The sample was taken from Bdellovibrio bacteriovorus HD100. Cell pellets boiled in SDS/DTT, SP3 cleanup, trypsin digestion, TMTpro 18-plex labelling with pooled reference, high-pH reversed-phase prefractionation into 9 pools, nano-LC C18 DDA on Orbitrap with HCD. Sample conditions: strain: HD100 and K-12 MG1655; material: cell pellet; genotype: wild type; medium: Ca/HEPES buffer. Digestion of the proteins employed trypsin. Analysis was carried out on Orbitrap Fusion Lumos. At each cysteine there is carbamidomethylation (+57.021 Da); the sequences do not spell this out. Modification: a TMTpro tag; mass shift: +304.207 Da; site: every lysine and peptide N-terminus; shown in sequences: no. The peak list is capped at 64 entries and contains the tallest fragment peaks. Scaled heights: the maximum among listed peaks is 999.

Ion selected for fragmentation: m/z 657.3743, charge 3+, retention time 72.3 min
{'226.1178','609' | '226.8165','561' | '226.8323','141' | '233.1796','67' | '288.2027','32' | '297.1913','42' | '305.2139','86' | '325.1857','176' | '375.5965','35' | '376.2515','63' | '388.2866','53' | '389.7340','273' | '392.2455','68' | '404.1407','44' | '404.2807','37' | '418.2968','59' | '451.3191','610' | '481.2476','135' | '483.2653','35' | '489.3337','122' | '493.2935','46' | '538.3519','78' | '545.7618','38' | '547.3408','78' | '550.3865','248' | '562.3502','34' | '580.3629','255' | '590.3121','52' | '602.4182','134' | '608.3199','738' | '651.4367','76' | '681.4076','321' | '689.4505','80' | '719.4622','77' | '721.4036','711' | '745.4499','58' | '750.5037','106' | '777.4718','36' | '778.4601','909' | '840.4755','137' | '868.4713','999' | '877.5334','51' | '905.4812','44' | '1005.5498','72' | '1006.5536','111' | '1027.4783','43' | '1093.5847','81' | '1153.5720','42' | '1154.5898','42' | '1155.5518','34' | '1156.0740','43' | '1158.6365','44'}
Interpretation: STDIFPQVPTEK
Est. probability: 99%
Precursor mass error: -0.3 ppm; Share of listed intensity explained: 68%; Cleavages seen: 10 of 11; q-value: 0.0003; Protein's organism: Bdellovibrio bacteriovorus
Fragment annotation: 226.1178 = PQ internal; 305.2139 = intact tag; 325.1857 = PQV internal; 389.7340 = y4++; 392.2455 = b1+; 451.3191 = y1+; 493.2935 = b2+; 562.3502 = y2-H2O+; 580.3629 = y2+; 590.3121 = b3-H2O+; 608.3199 = b3+; 681.4076 = y3+; 721.4036 = b4+; 778.4601 = y4+; 840.4755 = a5+; 868.4713 = b5+; 877.5334 = y5+; 1093.5847 = b7+